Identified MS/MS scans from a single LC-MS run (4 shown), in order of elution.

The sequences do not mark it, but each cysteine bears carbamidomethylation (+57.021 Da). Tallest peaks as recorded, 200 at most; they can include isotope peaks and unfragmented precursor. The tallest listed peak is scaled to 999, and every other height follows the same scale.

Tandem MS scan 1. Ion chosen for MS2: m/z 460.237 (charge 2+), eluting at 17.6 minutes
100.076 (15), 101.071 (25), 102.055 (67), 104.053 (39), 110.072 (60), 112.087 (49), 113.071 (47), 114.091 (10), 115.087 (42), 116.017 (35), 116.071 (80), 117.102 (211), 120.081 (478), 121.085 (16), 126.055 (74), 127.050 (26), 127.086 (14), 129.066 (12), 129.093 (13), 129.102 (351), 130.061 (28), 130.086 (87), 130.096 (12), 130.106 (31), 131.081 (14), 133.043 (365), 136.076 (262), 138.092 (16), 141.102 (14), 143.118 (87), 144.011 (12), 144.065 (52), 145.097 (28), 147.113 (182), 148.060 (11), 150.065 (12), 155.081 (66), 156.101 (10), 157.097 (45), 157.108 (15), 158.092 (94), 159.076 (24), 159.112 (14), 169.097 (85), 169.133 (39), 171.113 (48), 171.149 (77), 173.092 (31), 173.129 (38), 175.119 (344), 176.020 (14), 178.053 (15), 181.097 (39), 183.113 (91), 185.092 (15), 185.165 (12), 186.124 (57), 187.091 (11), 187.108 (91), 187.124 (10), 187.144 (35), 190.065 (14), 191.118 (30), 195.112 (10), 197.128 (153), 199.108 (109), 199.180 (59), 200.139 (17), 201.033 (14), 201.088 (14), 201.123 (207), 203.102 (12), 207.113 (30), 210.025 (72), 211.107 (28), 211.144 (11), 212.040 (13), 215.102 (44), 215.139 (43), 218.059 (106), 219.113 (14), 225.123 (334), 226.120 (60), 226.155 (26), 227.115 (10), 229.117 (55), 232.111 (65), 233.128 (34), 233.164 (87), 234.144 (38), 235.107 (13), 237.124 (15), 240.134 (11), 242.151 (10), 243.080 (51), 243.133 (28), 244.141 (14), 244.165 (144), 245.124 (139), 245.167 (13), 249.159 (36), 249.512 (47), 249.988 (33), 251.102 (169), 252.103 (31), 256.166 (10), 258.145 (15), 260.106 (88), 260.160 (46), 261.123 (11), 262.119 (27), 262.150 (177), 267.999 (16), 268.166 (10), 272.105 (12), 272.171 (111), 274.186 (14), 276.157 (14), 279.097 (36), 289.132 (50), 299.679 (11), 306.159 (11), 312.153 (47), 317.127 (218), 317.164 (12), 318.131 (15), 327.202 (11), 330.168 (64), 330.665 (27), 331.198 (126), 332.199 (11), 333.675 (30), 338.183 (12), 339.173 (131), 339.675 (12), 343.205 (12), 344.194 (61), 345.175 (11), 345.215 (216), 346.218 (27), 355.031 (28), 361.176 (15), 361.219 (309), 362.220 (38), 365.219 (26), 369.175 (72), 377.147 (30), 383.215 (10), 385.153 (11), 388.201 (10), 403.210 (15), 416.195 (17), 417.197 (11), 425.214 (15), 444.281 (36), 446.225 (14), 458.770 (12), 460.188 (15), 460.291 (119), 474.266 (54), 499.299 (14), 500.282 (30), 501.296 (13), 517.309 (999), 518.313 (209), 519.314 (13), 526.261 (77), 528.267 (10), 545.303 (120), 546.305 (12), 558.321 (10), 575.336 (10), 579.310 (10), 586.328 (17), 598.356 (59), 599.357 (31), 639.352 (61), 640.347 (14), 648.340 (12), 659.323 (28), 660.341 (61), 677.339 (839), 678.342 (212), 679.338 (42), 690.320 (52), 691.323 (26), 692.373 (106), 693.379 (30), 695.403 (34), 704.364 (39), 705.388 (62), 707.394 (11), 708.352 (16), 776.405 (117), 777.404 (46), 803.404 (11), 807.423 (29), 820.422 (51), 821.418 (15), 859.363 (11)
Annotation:
175.119: y1 +R
262.150: y2 +S
361.219: y3 +V
517.309: y5 +GV
677.339: y6 +C
339.173: y6^2+
776.405: y7 +V
144.065: b1 +(ac)-T
243.133: b2 +V
157.108: y1-H2O
158.092: y1-NH3
244.141: y2-H2O
245.124: y2-NH3
343.205: y3-H2O
344.194: y3-NH3
499.299: y5-H2O
500.282: y5-NH3
659.323: y6-H2O
330.168: y6-H2O^2+
225.123: b2-H2O
385.153: b3-H2O
116.071: a1
215.139: a2
256.166: internal-GVV
317.127: internal-VCG
416.195: internal-VCGV
112.087: imm. R-NH3
133.043: imm. C(cam)
318.131: internal-VCG isotope
339.675: y6^2+ isotope
362.220: y3 isotope
518.313: y5 isotope
519.314: y5 2nd isotope
678.342: y6 isotope
777.404: y7 isotope
Proposed peptides:
1) (ac)-TVCGVVSR (prob. 0.99)

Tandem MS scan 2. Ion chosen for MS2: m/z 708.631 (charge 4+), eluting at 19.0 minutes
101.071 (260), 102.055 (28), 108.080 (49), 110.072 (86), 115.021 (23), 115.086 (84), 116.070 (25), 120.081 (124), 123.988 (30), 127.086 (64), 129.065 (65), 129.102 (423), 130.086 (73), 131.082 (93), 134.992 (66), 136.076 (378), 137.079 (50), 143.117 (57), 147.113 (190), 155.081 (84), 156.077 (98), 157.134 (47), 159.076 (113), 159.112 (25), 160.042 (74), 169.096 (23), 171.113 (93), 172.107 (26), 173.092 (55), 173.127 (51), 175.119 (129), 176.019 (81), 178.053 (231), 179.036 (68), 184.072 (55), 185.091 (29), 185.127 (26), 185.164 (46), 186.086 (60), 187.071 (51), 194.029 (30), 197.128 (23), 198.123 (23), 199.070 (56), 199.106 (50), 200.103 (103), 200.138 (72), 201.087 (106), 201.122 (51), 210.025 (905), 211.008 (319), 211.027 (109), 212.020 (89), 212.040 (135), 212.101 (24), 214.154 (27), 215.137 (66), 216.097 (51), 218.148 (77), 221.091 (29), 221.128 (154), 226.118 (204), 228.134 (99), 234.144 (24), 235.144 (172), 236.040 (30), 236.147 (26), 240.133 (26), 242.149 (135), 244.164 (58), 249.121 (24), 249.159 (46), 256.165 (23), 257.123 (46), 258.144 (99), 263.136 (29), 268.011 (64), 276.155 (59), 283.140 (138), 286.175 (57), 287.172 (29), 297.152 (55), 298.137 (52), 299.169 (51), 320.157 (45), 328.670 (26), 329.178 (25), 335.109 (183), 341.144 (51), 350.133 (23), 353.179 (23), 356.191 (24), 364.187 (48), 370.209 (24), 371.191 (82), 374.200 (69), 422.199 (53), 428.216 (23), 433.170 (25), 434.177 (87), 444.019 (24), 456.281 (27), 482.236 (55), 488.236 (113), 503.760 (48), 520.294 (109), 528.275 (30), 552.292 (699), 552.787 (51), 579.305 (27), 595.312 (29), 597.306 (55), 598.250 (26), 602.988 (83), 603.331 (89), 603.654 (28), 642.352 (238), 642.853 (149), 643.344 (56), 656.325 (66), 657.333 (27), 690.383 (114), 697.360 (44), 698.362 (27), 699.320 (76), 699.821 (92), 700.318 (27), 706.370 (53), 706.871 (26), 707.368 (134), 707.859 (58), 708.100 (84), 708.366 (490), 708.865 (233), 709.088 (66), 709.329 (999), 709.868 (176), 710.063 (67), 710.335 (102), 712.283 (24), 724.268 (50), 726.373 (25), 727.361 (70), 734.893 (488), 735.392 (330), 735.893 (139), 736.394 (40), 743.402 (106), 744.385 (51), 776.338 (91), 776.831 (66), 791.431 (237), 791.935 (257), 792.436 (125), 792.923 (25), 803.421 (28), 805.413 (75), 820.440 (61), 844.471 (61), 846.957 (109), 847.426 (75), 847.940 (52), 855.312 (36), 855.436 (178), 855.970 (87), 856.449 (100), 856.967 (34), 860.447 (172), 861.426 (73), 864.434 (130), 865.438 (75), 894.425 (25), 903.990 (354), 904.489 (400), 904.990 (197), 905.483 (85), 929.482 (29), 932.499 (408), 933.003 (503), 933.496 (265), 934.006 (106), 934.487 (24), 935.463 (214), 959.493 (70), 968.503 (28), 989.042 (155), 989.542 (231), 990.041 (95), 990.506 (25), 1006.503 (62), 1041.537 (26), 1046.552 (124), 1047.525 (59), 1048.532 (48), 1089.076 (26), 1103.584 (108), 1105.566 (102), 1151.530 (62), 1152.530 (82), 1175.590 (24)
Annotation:
175.119: y1 +R
642.352: y12^2+
706.370: y13^2+ +Q
734.893: y14^2+ +G
791.431: y15^2+ +L
903.990: y17^2+ +PQ
602.988: y17^3+
932.499: y18^2+ +G
989.042: y19^2+ +L
159.076: b2 +SA
287.172: b3 +K
374.200: b4 +S
528.275: b6 +PG
656.325: b7 +Q
328.670: b7^2+
727.361: b8 +A
364.187: b8^2+
855.436: b9 +Q
428.216: b9^2+
968.503: b10 +L
1041.537: y10-NH3
726.373: y14-NH3^2+
846.957: y16-NH3^2+
356.191: b4-H2O
320.157: b7-NH3^2+
1105.566: b12-NH3
131.082: a2
212.101: internal-GGP
257.123: internal-GQA
283.140: internal-PGQ
299.169: internal-QLG
370.209: internal-KSPG
482.236: internal-PGQAQ
101.071: imm. Q
642.853: y12^2+ isotope
657.333: b7 isotope
706.871: y13^2+ isotope
735.392: y14^2+ isotope
735.893: y14^2+ 2nd isotope
736.394: y14^2+ 3rd isotope
791.935: y15^2+ isotope
792.436: y15^2+ 2nd isotope
904.489: y17^2+ isotope
904.990: y17^2+ 2nd isotope
933.003: y18^2+ isotope
933.496: y18^2+ 2nd isotope
934.006: y18^2+ 3rd isotope
989.542: y19^2+ isotope
990.041: y19^2+ 2nd isotope
Proposed peptides:
1) SAKSPGQAQLGPQLGQPQPRPPPQGGPR (prob. 0.90)

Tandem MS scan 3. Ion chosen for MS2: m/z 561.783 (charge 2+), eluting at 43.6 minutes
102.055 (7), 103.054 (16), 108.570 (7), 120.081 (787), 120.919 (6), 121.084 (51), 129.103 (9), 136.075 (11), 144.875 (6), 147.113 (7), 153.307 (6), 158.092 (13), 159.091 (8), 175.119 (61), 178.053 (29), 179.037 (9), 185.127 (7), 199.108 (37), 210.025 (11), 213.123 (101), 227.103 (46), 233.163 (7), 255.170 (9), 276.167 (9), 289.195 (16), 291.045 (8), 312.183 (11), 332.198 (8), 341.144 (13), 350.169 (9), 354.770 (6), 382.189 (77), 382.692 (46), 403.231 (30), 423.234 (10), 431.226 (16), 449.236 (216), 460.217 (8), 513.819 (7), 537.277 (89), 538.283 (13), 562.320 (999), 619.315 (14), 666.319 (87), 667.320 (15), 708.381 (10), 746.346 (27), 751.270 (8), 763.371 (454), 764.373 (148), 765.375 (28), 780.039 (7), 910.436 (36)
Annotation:
175.119: y1 +R
276.167: y2 +T
423.234: y3 +F
537.277: y4 +N
666.319: y5 +E
763.371: y6 +P
382.189: y6^2+
910.436: y7 +F
213.123: b2 +(ac)-GL
158.092: y1-NH3
746.346: y6-NH3
185.127: a2
332.198: a3
199.108: internal-PE-CO
227.103: internal-PE
341.144: internal-PEN
102.055: imm. E
120.081: imm. F
121.084: imm. F isotope
382.692: y6^2+ isotope
538.283: y4 isotope
667.320: y5 isotope
764.373: y6 isotope
765.375: y6 2nd isotope
Proposed peptides:
1) (ac)-GLFPENFTR (prob. 0.99)

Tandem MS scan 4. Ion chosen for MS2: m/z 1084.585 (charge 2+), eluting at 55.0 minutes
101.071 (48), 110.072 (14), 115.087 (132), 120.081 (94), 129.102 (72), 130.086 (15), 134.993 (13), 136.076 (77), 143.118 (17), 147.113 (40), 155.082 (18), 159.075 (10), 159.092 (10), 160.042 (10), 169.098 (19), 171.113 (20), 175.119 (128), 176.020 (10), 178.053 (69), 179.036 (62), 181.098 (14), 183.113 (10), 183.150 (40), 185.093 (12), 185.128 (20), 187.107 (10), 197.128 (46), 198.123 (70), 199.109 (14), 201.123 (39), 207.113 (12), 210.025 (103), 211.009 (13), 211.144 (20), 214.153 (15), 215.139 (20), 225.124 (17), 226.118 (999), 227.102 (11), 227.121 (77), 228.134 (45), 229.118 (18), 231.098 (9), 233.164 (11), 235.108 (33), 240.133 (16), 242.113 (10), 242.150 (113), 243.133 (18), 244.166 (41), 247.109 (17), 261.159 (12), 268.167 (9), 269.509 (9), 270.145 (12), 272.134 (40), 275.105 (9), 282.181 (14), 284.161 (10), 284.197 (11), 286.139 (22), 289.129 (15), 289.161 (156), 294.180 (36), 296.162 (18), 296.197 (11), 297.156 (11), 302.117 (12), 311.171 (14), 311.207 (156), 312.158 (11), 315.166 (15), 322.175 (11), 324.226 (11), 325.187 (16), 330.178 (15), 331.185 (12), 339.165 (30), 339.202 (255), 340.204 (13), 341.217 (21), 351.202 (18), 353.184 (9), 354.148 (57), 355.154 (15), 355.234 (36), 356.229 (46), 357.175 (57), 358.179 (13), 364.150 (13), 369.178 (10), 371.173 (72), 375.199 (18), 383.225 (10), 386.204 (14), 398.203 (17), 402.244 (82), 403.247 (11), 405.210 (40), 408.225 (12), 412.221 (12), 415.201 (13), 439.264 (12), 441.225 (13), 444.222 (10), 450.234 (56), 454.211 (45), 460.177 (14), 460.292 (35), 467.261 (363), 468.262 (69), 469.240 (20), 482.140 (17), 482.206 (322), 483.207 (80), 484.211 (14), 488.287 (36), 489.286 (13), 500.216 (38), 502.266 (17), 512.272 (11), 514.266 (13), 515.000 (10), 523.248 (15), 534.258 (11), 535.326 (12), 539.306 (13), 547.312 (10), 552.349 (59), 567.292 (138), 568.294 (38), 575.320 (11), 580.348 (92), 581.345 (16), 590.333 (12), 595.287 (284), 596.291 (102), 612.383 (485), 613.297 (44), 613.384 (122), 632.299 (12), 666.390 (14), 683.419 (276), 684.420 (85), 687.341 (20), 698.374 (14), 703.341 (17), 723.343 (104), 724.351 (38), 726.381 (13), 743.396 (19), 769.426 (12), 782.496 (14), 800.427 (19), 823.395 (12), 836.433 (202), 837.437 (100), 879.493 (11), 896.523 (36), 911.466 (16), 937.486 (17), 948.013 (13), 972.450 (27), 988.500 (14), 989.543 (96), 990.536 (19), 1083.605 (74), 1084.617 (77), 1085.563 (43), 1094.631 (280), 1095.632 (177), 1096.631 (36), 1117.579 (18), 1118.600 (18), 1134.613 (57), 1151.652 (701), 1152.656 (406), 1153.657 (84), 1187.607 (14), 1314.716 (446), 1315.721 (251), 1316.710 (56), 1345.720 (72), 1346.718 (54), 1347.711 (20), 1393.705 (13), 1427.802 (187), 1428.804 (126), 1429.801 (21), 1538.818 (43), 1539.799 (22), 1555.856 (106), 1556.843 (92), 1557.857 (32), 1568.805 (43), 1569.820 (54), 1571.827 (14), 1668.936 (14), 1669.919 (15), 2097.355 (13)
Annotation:
175.119: y1 +R
289.161: y2 +N
402.244: y3 +I
612.383: y5 +PI
683.419: y6 +A
782.496: y7 +V
896.523: y8 +N
1094.631: y10 +PT
1151.652: y11 +G
1314.716: y12 +Y
1427.802: y13 +L
1555.856: y14 +Q
1668.936: y15 +I
948.013: y17^2+ +PQ(deam)
371.173: b3 +CLP
500.216: b4 +Q(deam)
613.297: b5 +I
272.134: y2-NH3
666.390: y6-NH3
879.493: y8-NH3
539.306: y10-NH3^2+
1134.613: y11-NH3
1538.818: y14-NH3
769.426: y14-H2O^2+
482.206: b4-H2O
595.287: b5-H2O
723.343: b6-H2O
836.433: b7-H2O
143.118: internal-VA-CO
155.082: internal-GP
169.098: internal-AP
171.113: internal-VA
181.098: internal-PT-H2O
183.150: internal-LP-CO
199.109: internal-PT
211.144: internal-LP
214.153: internal-IQ-CO
215.139: internal-Q(deam)I-CO
227.102: internal-PQ(deam)
228.134: internal-IN
242.150: internal-IQ
243.133: internal-Q(deam)I
268.167: internal-VAP
282.181: internal-API
297.156: internal-TNV-H2O
315.166: internal-TNV
324.226: internal-PII
341.217: internal-IIN
355.234: internal-IQL
386.204: internal-TNVA
405.210: internal-QLY
412.221: internal-PTNV
101.071: imm. Q
136.076: imm. Y
403.247: y3 isotope
483.207: b4-H2O isotope
484.211: b4-H2O 2nd isotope
596.291: b5-H2O isotope
613.384: y5 isotope
684.420: y6 isotope
724.351: b6-H2O isotope
837.437: b7-H2O isotope
1095.632: y10 isotope
1096.631: y10 2nd isotope
1152.656: y11 isotope
1153.657: y11 2nd isotope
1315.721: y12 isotope
1428.804: y13 isotope
1429.801: y13 2nd isotope
Proposed peptides:
1) CLPQ(deam)IQLYGPTNVAPIINR (prob. 0.98)

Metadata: The specimen is from Homo sapiens. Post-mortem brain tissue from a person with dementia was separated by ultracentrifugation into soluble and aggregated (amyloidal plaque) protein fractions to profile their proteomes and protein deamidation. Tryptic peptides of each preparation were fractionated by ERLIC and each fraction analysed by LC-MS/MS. Brain homogenized in SDS buffer, ultracentrifuged; pellet solubilized in formic acid; reduced, alkylated, trypsin digested; ERLIC (amine column) fractionation into ~26 fractions; nano C18 LC on Q Exactive, data-dependent HCD top10. Conditions of this sample: run type: fraction series; material: post-mortem brain tissue; clinical group: dementia; fraction: ERLIC fraction 05. The proteins were cleaved with trypsin. The technique used to fragment the peptides was HCD.